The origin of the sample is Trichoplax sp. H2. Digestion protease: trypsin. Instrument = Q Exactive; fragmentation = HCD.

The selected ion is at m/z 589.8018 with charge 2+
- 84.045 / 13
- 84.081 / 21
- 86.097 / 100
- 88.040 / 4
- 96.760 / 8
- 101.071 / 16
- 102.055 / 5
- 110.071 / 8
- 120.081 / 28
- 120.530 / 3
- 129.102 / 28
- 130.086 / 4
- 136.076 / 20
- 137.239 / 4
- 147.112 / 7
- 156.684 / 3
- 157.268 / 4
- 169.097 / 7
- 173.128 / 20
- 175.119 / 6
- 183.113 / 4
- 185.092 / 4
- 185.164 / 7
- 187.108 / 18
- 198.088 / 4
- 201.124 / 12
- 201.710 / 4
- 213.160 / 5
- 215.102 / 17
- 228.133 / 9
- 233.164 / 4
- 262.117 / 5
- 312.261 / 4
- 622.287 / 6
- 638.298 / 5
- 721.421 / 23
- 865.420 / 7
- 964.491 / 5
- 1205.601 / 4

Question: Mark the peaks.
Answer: 136.076 Y immonium; 187.108 a_2; 215.102 b_2; 101.071 Q immonium; 84.045 Q-NH3 immonium; 865.420 y_6; 175.119 y_1; 638.298 y_4; 964.491 y_7; 88.040 a_1

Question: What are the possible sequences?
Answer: DVVQVWNYR
Posterior probability: 0.98
Could also be: none in contention